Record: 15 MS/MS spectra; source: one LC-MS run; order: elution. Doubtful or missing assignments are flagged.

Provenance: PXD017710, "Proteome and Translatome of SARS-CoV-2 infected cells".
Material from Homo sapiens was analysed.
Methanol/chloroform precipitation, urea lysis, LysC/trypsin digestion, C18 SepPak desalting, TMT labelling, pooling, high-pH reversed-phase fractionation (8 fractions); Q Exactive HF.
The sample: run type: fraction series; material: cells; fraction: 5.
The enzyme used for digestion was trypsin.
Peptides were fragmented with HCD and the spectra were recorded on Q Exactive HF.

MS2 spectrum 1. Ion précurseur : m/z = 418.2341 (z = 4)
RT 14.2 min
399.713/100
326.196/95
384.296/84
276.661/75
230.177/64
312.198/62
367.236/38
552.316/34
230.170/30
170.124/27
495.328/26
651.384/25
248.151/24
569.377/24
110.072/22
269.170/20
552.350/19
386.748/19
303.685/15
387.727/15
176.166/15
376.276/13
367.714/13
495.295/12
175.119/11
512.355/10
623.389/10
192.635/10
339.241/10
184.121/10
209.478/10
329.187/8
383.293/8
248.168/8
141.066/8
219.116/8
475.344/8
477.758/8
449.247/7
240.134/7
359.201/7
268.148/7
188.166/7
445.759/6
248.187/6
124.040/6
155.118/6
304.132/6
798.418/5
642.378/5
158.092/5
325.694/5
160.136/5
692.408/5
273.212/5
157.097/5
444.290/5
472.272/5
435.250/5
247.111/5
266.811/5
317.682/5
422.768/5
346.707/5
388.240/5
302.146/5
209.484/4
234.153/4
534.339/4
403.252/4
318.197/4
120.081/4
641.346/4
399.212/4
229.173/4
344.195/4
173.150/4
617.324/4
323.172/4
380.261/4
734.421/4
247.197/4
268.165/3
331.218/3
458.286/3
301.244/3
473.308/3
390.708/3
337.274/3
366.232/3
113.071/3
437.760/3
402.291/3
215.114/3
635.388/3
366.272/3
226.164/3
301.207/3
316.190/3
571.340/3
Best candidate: unassigned
Neutral mass: 1668.907 Da

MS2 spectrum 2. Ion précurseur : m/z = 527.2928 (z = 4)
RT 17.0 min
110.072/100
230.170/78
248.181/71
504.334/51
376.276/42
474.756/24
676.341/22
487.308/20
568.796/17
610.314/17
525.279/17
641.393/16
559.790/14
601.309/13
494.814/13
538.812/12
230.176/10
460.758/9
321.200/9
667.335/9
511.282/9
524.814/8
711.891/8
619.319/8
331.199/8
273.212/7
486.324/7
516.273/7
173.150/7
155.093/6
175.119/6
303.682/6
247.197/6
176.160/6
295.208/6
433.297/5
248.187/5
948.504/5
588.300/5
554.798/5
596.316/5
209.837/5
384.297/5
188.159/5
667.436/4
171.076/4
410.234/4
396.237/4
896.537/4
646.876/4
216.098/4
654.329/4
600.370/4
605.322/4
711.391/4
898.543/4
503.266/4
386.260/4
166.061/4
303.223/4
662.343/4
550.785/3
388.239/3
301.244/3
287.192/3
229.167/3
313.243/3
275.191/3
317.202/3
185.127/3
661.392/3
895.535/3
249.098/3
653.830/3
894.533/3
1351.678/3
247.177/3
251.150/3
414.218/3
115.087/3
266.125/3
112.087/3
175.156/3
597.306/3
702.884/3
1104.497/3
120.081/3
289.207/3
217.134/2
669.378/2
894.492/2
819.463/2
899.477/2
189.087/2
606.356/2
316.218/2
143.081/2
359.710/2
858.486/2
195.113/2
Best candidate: unknown
Neutral mass: 2105.142 Da

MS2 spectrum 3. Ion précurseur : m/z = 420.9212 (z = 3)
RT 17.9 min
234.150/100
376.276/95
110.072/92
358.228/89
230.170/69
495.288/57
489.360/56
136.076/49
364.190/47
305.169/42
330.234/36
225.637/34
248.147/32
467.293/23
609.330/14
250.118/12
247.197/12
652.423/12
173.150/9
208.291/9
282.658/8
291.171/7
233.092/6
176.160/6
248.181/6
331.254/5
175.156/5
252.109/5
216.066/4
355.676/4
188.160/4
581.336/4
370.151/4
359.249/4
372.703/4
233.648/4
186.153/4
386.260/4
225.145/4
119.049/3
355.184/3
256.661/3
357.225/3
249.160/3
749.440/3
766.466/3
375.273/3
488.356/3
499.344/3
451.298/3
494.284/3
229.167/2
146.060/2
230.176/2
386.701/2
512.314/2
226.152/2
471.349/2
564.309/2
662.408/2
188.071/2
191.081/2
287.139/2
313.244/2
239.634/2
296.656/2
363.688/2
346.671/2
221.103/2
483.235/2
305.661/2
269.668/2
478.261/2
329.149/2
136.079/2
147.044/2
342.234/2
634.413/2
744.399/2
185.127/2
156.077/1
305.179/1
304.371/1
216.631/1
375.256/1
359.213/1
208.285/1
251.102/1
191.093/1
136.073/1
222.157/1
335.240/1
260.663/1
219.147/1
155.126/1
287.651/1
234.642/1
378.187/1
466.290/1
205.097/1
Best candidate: unidentified
Neutral mass: 1259.742 Da

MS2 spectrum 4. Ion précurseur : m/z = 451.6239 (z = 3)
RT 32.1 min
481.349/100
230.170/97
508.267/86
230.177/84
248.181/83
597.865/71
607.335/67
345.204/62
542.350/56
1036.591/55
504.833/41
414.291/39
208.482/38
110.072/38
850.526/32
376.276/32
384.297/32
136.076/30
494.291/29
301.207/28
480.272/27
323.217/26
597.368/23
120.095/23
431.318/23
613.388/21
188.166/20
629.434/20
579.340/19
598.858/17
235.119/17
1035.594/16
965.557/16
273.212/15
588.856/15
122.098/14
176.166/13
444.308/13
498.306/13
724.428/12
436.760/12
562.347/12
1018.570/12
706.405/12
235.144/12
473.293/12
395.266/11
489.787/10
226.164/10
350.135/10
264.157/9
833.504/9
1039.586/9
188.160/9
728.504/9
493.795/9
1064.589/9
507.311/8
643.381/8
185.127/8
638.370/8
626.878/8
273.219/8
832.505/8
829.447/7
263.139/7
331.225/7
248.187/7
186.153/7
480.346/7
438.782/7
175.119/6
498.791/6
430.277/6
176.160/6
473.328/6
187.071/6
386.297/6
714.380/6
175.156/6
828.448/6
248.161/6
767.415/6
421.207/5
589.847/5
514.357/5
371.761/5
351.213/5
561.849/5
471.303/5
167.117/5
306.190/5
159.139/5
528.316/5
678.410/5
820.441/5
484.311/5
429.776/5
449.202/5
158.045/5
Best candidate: no reliable match
Neutral mass: 1351.850 Da

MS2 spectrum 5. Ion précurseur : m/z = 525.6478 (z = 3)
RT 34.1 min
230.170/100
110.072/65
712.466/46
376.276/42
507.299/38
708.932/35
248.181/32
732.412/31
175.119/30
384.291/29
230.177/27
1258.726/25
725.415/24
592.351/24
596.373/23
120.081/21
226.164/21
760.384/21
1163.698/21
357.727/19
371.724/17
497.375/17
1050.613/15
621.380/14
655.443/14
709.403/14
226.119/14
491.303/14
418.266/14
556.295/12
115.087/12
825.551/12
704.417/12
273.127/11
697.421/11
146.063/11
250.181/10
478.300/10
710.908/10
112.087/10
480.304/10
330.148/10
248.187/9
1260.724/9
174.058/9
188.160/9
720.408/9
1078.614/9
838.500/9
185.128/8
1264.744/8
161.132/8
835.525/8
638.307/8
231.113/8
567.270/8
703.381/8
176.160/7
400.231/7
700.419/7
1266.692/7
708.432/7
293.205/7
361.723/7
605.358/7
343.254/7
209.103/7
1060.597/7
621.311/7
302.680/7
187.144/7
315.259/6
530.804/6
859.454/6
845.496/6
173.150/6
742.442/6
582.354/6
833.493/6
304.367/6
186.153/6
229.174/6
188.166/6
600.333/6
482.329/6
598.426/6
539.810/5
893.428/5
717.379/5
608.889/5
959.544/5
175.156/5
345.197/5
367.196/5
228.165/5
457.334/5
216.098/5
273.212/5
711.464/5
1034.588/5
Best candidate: no peptide assigned
Neutral mass: 1573.922 Da

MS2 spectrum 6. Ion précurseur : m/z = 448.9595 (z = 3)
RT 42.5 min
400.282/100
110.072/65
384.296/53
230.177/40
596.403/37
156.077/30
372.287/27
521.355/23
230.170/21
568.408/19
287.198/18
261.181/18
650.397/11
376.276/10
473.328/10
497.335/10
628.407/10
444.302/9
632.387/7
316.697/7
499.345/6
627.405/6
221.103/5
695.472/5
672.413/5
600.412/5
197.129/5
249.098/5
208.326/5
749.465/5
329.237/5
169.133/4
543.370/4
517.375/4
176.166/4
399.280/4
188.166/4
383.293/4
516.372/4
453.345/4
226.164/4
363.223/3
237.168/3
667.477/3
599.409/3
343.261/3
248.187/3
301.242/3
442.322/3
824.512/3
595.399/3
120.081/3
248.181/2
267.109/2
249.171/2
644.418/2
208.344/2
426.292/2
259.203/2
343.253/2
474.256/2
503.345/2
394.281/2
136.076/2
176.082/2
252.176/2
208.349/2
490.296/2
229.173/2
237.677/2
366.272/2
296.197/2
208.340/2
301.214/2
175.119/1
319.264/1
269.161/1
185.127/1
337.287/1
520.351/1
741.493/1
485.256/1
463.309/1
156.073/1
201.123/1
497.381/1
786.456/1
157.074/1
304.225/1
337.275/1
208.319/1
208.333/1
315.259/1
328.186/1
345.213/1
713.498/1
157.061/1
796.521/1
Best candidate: unknown
Neutral mass: 1343.857 Da

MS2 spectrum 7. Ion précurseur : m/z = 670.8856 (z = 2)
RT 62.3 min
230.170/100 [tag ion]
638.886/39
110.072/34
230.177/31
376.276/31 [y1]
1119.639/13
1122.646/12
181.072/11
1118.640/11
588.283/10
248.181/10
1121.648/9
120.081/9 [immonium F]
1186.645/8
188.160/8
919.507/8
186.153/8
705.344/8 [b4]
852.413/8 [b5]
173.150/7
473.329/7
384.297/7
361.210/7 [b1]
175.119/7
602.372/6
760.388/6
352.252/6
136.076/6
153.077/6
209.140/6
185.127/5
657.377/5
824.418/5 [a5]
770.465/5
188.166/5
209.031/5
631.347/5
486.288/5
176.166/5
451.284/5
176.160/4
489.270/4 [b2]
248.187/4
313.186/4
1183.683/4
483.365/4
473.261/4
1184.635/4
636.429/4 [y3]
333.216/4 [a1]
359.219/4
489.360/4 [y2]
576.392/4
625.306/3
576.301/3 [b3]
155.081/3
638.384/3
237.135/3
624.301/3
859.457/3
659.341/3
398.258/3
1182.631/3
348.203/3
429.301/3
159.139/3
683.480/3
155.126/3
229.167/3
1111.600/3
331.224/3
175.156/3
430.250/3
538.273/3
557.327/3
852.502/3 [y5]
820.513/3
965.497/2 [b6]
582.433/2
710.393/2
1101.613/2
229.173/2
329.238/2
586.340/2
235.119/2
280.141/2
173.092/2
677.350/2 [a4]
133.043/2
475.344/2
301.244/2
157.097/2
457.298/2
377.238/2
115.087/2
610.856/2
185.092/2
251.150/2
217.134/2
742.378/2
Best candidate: [TMT6plex]-MQSEFIK[TMT6plex], probability 80%
Neutral mass: 1339.757 Da

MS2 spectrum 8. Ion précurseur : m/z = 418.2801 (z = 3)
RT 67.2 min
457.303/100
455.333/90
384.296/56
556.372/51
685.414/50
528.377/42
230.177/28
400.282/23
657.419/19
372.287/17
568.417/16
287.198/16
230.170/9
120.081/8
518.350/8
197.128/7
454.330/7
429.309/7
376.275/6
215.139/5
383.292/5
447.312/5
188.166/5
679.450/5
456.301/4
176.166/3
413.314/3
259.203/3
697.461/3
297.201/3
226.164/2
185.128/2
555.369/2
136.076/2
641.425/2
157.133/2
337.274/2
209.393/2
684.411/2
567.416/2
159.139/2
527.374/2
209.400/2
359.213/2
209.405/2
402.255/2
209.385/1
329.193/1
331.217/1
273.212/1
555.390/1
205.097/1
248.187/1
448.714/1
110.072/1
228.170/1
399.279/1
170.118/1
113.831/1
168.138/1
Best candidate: unidentified
Neutral mass: 1251.818 Da

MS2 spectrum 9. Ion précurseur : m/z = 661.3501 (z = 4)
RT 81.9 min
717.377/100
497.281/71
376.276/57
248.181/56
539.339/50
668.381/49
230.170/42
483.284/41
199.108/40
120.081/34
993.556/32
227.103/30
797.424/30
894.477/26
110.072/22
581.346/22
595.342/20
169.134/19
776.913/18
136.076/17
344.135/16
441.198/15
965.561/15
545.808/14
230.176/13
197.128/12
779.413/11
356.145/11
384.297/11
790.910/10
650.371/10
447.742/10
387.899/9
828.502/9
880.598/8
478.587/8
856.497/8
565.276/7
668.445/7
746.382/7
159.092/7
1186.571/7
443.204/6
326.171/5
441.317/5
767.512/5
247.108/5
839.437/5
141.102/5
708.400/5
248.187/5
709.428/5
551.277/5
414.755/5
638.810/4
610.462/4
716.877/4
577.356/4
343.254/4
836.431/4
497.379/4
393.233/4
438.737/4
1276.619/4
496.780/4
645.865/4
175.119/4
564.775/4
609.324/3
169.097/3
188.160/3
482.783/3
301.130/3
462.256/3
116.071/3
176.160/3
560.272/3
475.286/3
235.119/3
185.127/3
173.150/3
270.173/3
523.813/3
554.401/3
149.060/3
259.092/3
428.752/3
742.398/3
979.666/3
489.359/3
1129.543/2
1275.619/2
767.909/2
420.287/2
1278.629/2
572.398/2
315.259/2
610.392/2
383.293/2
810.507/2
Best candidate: unknown
Neutral mass: 2641.371 Da

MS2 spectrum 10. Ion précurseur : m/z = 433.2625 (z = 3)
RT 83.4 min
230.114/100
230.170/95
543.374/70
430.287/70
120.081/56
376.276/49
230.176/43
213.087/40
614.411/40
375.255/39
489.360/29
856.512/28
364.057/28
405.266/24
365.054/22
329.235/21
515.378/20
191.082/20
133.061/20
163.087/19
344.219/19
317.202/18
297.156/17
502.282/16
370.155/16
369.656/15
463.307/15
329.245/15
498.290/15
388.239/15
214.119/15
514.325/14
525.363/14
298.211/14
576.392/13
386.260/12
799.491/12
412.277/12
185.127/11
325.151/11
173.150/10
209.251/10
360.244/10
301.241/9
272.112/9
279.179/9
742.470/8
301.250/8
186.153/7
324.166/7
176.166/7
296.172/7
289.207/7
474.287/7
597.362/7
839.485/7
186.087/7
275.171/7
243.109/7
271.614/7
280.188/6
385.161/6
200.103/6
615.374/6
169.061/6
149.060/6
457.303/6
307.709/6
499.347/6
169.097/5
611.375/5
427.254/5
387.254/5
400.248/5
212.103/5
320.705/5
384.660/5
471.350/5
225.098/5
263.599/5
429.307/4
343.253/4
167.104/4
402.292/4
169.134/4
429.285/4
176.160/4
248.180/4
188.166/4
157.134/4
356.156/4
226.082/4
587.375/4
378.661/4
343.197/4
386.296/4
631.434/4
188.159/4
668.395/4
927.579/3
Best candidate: no reliable match
Neutral mass: 1296.766 Da

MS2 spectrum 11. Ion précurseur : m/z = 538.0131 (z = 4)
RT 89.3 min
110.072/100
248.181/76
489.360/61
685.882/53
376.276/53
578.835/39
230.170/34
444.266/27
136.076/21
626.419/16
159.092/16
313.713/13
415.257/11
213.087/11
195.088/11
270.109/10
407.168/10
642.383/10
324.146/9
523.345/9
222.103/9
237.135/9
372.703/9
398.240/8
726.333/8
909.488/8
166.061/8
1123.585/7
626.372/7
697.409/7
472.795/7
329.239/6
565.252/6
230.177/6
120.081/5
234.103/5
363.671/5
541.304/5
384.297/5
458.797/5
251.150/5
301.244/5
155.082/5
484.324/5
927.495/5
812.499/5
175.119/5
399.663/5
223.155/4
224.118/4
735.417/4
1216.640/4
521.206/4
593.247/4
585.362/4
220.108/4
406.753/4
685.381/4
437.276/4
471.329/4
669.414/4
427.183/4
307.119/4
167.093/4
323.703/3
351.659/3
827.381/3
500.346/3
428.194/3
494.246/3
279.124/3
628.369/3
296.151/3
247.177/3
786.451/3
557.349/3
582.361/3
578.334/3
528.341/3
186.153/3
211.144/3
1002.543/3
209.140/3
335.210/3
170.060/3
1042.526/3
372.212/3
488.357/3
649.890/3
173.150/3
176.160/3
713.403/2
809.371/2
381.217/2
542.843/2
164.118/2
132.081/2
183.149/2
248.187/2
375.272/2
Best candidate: unidentified
Neutral mass: 2148.023 Da

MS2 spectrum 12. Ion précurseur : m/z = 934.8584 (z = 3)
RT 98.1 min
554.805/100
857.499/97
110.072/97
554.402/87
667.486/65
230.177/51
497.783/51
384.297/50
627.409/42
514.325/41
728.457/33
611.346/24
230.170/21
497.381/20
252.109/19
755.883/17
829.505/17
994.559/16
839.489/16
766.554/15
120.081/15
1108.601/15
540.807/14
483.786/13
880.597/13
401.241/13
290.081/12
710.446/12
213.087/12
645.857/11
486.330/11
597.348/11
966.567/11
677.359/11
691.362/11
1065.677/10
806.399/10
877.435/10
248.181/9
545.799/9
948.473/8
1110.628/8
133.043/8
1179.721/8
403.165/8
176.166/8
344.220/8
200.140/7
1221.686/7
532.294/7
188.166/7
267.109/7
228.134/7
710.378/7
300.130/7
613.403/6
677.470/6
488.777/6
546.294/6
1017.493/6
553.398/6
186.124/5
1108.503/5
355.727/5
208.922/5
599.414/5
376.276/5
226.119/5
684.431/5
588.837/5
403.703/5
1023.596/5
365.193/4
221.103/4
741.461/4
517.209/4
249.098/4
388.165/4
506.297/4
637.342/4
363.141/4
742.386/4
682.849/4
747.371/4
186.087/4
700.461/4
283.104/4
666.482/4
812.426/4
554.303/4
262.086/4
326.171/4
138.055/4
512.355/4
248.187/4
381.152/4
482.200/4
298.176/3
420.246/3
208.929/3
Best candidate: not identified
Neutral mass: 2801.553 Da

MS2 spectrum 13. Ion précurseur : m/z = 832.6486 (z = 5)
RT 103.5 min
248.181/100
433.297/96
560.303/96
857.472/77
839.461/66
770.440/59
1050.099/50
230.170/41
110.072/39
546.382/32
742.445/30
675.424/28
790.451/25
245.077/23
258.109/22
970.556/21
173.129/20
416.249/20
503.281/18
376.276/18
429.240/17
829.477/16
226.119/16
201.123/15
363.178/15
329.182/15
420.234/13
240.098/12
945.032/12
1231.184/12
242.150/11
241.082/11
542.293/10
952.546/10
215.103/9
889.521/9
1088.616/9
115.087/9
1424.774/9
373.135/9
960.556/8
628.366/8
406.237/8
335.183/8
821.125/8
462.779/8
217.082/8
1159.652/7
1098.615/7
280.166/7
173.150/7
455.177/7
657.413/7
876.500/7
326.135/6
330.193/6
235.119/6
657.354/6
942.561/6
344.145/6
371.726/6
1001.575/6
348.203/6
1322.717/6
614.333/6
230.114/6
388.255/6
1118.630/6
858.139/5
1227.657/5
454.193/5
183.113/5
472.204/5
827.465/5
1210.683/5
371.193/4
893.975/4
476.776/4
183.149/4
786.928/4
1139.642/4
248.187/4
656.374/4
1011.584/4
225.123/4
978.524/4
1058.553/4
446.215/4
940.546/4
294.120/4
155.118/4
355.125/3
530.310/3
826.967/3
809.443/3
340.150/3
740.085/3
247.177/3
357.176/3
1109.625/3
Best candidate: no confident match
Neutral mass: 4158.207 Da

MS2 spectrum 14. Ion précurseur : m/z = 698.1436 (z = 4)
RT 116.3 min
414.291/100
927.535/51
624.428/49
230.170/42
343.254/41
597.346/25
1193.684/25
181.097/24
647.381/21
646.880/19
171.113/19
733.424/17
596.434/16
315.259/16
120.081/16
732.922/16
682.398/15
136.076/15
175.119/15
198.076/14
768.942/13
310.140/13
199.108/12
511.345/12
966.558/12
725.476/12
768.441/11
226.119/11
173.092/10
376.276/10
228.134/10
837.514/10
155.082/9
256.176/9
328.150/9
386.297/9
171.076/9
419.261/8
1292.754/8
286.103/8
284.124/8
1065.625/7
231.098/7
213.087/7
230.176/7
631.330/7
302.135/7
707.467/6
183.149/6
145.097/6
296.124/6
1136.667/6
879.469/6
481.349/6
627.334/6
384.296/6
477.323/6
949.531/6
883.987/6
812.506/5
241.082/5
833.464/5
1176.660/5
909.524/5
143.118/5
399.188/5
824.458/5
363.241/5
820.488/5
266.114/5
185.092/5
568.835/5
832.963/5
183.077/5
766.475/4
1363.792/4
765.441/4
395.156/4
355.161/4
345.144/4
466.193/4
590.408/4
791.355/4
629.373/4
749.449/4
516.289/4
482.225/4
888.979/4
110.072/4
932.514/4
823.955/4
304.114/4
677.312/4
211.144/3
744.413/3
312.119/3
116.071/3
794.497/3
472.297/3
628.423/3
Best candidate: none found
Neutral mass: 2788.545 Da

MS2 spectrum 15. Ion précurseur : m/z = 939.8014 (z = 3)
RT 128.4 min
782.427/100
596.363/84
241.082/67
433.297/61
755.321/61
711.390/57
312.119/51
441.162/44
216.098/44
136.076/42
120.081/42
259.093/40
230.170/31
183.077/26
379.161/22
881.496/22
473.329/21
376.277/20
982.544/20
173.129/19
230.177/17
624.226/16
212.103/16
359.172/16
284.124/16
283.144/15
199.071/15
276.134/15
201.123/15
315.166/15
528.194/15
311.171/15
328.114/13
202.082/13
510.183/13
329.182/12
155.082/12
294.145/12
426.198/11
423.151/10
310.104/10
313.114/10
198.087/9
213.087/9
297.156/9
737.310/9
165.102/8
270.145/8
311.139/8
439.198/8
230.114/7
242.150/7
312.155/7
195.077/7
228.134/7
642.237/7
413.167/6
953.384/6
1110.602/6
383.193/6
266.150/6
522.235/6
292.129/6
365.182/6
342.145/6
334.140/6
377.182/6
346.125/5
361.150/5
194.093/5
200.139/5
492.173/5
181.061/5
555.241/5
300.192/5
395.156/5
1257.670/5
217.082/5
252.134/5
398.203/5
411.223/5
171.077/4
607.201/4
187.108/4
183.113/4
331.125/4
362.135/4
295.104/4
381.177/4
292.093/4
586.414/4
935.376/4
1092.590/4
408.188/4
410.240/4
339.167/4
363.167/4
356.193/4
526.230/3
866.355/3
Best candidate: unidentified
Neutral mass: 2816.382 Da